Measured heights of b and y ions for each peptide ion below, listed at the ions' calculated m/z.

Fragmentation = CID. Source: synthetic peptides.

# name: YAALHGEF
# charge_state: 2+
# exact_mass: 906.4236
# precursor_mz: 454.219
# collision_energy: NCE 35
          mz    Intensity          ion
======================================
     166.086           20           y1
     235.108           43           b2
     295.129            2           y2
     306.145            8           b3
     307.158            2         b6++
     337.169            2         y6++
     352.150            3           y3
     371.680           15         b7++
     372.687            2         y7++
     419.229            4           b4
     489.209            7           y4
     556.288            7           b5
     602.293           15           y5
     613.309            2           b6
     673.330          100           y6
     742.352           43           b7
     744.367           16           y7
END

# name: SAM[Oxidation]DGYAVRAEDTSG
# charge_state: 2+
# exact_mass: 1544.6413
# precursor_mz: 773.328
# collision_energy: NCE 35
          mz    Intensity          ion
======================================
     264.119            3           y3
     379.146            6           y4
     421.139            7           b4
     478.160            3           b5
     508.189            3           y5
     563.262            1        y11++
     579.226            8           y6
     584.259            4        b11++
     641.224           21           b6
     692.296           58        b13++
     694.293           35        y13++
     712.261           16           b7
     729.812           11        y14++
     735.327          100           y7
     811.329           26           b8
     834.395           28           y8
     905.432           44           y9
     967.430           23           b9
    1038.467           13          b10
    1068.496            8          y10
    1125.517           16          y11
    1167.510           37          b11
    1240.544            8          y12
    1282.537           17          b12
    1383.584            2          b13
END

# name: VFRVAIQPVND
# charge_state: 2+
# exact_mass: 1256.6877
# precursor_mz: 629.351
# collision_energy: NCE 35
          mz    Intensity          ion
======================================
     248.088            8           y2
     403.245            4           b3
     444.209           84           y4
     456.277            3         b8++
     502.314            2           b4
     506.283           12         y9++
     562.832           38        b10++
     572.267           29           y5
     573.351           14           b5
     579.817            3        y10++
     685.352            4           y6
     686.435           34           b6
     756.389            3           y7
     814.493          100           b7
     855.457            5           y8
    1010.615           24           b9
    1011.558           13           y9
END

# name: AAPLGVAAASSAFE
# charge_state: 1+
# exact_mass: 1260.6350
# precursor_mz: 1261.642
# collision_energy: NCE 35
          mz    Intensity          ion
======================================
     410.240            2           b5
     509.308           10           b6
     580.345           16           b7
     611.267            2           y6
     651.382           18           b8
     682.304            5           y7
     722.420           30           b9
     753.341            7           y8
     809.452           20          b10
     852.410            3           y9
     896.484           19          b11
     909.431            7          y10
     967.521           64          b12
    1022.515            2          y11
    1114.589          100          b13
    1119.568           78          y12
END

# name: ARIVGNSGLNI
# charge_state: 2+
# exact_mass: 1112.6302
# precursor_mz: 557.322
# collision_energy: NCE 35
          mz    Intensity          ion
======================================
     228.146            8           b2
     246.145           29           y2
     341.230            8           b3
     359.229            4           y3
     378.212            2         b8++
     416.250            5           y4
     434.754            9         b9++
     440.298           41           b4
     491.775           81        b10++
     497.319            6           b5
     503.282           14           y5
     521.804            1        y10++
     611.362           22           b6
     617.325            4           y6
     674.347           28           y7
     698.394           15           b7
     755.416           18           b8
     773.415            9           y8
     868.500          100           b9
     886.499            6           y9
     982.543           12          b10
END

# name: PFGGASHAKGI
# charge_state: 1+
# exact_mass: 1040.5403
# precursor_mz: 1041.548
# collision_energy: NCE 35
          mz    Intensity          ion
======================================
     430.208            3           b5
     517.241            2           b6
     525.314            4           y5
     612.346            6           y6
     654.299           39           b7
     725.337           72           b8
     740.405            4           y8
     797.426           20           y9
     853.432          100           b9
     910.453           20          b10
     944.495            8          y10
END

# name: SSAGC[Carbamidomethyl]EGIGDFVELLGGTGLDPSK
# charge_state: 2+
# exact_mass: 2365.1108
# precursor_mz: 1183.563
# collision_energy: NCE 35
          mz    Intensity          ion
======================================
     331.198            5           y3
     446.225            7           y4
     463.161            2           b5
     559.309            2           y5
     592.203            4           b6
     593.819            2        y12++
     616.330           13           y6
     643.354            3        y13++
     649.225            3           b7
     717.378            8           y7
     762.309           12           b8
     774.399           18           y8
     802.912            2        y16++
     819.330            3           b9
     831.421          100           y9
     859.454            2        y17++
     887.965            4        y18++
     934.357           14          b10
     944.505           45          y10
     952.486            2        y19++
    1032.501            4        y20++
    1057.589           34          y11
    1061.012            6        y21++
    1081.426           15          b11
    1096.531           13        y22++
    1140.047            9        y23++
    1186.631            2          y12
    1285.700           22          y13
    1309.536           14          b13
    1422.621           13          b14
    1432.768           23          y14
    1535.705           27          b15
    1547.795           13          y15
    1592.726            8          b16
    1604.817           74          y16
    1649.748            2          b17
    1717.901            7          y17
    1750.795            4          b18
    1774.922           14          y18
    1807.817            2          b19
    1903.965            6          y19
    1920.901            4          b20
END

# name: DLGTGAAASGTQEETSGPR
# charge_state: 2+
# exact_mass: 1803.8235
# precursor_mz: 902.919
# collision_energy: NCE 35
          mz    Intensity          ion
======================================
     272.172            2           y2
     329.193           11           y3
     387.187            1           b4
     416.225           14           y4
     444.209            1           b5
     515.246            9           b6
     517.273           28           y5
     531.247            2        y10++
     574.763            2        y11++
     586.283           18           b7
     610.281            1        y12++
     645.800            3        y13++
     646.315           24           y6
     657.320           26           b8
     681.318            1        y14++
     709.829            9        y15++
     744.352           27           b9
     760.353           20        y16++
     775.358           26           y7
     788.864           55        y17++
     801.374            4          b10
     845.406            5        y18++
    1004.464           23           y9
    1030.480           10          b12
    1061.486           82          y10
    1148.518          100          y11
    1159.523           11          b13
    1219.555           72          y12
    1288.565           12          b14
    1290.592           50          y13
    1361.629            7          y14
    1389.613            8          b15
    1418.651           13          y15
    1476.645            8          b16
    1533.666            1          b17
    1576.720            1          y17
END

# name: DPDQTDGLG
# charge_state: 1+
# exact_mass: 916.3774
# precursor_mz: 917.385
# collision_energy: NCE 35
          mz    Intensity          ion
======================================
     456.173            3           b4
     557.220           10           b5
     590.278            2           y6
     672.247           13           b6
     705.305            2           y7
     729.269            7           b7
     802.358            2           y8
     842.353          100           b8
END